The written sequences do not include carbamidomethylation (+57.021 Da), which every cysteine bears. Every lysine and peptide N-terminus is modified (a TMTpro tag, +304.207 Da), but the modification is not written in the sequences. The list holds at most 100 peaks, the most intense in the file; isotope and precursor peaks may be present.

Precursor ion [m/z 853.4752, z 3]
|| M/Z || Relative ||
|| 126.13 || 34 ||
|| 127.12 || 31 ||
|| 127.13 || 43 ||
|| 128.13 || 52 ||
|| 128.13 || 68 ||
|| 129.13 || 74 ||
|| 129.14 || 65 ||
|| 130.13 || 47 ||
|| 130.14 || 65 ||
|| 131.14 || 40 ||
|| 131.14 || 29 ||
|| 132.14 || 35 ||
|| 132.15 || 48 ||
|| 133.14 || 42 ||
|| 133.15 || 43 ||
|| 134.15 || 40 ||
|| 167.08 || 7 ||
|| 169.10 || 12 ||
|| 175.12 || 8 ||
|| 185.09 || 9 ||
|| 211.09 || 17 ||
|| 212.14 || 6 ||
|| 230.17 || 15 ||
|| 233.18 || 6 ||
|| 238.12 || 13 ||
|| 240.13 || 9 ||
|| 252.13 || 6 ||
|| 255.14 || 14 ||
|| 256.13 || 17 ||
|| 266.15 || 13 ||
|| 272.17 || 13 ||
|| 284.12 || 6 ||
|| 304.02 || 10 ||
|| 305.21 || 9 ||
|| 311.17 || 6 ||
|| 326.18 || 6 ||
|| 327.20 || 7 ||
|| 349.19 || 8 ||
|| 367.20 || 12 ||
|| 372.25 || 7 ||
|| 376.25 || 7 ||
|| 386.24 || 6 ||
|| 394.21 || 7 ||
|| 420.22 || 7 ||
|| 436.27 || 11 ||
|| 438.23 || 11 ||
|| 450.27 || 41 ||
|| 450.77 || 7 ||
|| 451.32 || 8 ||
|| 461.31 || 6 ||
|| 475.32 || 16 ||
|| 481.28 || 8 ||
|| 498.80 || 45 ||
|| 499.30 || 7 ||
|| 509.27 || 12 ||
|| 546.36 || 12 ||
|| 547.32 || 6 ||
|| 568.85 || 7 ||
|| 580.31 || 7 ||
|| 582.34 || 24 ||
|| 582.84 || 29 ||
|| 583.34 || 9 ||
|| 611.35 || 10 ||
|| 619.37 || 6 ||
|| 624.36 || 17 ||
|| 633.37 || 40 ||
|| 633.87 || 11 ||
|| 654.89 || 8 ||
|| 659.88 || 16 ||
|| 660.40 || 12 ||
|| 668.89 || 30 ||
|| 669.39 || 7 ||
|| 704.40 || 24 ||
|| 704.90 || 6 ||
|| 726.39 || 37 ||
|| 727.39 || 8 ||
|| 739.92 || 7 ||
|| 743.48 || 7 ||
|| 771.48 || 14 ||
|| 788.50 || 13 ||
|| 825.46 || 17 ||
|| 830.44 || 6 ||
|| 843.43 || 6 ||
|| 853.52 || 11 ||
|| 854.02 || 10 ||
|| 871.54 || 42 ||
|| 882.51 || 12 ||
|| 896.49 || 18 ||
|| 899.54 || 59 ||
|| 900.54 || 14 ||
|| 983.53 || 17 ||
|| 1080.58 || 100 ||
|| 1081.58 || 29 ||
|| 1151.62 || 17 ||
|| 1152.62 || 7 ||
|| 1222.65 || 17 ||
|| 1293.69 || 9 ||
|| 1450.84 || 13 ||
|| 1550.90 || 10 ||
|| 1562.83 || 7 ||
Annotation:
reporter ion: 126.13
reporter ion: 127.12
reporter ion: 127.13
reporter ion: 128.13
reporter ion: 128.13
reporter ion: 129.13
reporter ion: 129.14
reporter ion: 130.13
reporter ion: 130.14
reporter ion: 131.14
reporter ion: 131.14
reporter ion: 132.14
reporter ion: 132.15
reporter ion: 133.14
reporter ion: 133.15
reporter ion: 134.15
int(PS-H2O): 167.08
int(AP): 169.10
y1: 175.12
int(PS): 185.09
int(APS-H2O): 238.12
int(APA): 240.13
y2-NH3: 255.14
int(APS): 256.13
int(PPA): 266.15
y2: 272.17
tag ion: 305.21
int(APAA): 311.17
y3-NH3: 326.18
int(PPAT): 367.20
b5^2: 386.24
int(AQPP): 394.21
int(PPATA): 438.23
b6^2: 450.27
b6^2+i: 450.77
b1: 461.31
b7^2: 498.80
b7^2+i: 499.30
int(PPATAA): 509.27
b8^2: 547.32
y6: 582.34
b9^2: 582.84
b9^2+i: 583.34
b10-H2O^2: 624.36
b10^2: 633.37
b10^2+i: 633.87
b11-H2O^2: 659.88
b11^2: 668.89
b11^2+i: 669.39
b12^2: 704.40
b12^2+i: 704.90
y8: 726.39
y8+i: 727.39
b13^2: 739.92
a5: 743.48
b5: 771.48
y9: 825.46
y19^2: 830.44
a6: 871.54
b6-NH3: 882.51
y10: 896.49
b6: 899.54
b6+i: 900.54
y11: 983.53
y12: 1080.58
y12+i: 1081.58
y13: 1151.62
y13+i: 1152.62
y14: 1222.65
y15: 1293.69
y18: 1562.83
Leading candidate: RAPAAQPPATAAAPSAVGSPAAAPR (99%)
Modified residues: only the fixed ones; Calculated monoisotopic mass: 2557.4050 Da; Share of listed intensity explained: 86%; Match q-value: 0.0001

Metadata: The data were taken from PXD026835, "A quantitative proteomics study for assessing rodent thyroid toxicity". Derived from Rattus norvegicus. Sample details: strain: Wistar (RjHan:WI), male; material: liver; fraction: 2. The proteins were cleaved with trypsin. Instrument = Q Exactive HF; fragmentation = HCD.